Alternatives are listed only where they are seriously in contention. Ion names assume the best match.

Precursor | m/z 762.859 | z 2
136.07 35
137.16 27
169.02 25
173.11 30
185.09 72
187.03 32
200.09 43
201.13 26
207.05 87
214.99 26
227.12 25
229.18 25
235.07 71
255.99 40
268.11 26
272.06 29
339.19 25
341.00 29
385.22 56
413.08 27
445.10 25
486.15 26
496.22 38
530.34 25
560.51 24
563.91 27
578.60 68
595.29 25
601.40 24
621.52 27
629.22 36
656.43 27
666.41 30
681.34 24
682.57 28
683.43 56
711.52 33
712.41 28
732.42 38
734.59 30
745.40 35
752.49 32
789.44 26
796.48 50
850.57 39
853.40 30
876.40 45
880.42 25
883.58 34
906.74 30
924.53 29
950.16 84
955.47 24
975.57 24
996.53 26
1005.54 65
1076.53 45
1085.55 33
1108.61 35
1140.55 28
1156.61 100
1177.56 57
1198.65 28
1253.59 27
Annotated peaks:
y5: 601.40
y7: 876.40
y8: 1005.54
y9: 1076.53
y10: 1177.56
b2: 235.07
b8: 924.53
a2: 207.05
Candidates, best first:
1. SFLTAEDC[+57.0215]FELGK[+8.0142] [99%]
Modified residues: carbamidomethylation on C8 and a heavy SILAC label on K13
Elemental formula: C61[13C]6H101N13[15N]2O23S
Theoretical neutral mass: 1523.7057 Da
Matched intensity: 18%
Cleavages seen: 6 of 12
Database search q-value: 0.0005
Protein match: Prolyl 4-hydroxylase subunit alpha-1 (P4HA1, P13674)
Location: 160-172
Neutral mass: 1523.703 Da
Residues the ladder does not order: S1-F2, D7-C8, F9-K13

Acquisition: The sample under study is from Homo sapiens. Sample conditions: strain: HEK293 Flp-In T-REx; material: whole cell lysate; medium: SILAC DMEM high glucose with 10% dialyzed FBS; time: 72 h after siRNA transfection; silac mix: TRABD siRNA versus non-targeting siRNA. Peptides were produced with trypsin as the protease. Precursors were fragmented using HCD; instrument: Orbitrap Ascend. The fragment scans are low resolution (about ±0.5 m/z).